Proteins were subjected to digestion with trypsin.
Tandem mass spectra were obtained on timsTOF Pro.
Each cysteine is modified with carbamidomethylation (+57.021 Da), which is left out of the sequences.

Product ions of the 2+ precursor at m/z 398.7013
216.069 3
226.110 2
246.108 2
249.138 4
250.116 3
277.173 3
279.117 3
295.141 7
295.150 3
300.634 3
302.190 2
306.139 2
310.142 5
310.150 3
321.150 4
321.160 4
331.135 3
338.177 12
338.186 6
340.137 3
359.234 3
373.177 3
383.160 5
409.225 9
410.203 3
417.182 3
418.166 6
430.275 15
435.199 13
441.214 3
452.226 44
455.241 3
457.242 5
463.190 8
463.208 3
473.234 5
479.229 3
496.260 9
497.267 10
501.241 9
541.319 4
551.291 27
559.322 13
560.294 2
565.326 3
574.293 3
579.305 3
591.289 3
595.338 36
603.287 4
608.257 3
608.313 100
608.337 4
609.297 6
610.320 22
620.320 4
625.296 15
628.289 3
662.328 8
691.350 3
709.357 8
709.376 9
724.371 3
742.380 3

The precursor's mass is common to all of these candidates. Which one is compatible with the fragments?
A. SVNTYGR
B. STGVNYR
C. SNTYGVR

Choose B, STGVNYR. b and y ions matched: 2 for A, 6 for B and 1 for C.

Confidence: 0.99
Ions assigned: y2 = 338.186, y3 = 452.226, y4 = 551.291, y5 = 608.313, y6 = 709.357, b3 = 246.108, y2-17 = 321.160, y3-17 = 435.199, y5-17 = 591.289, y6-18 = 691.350, b5-18 = 441.214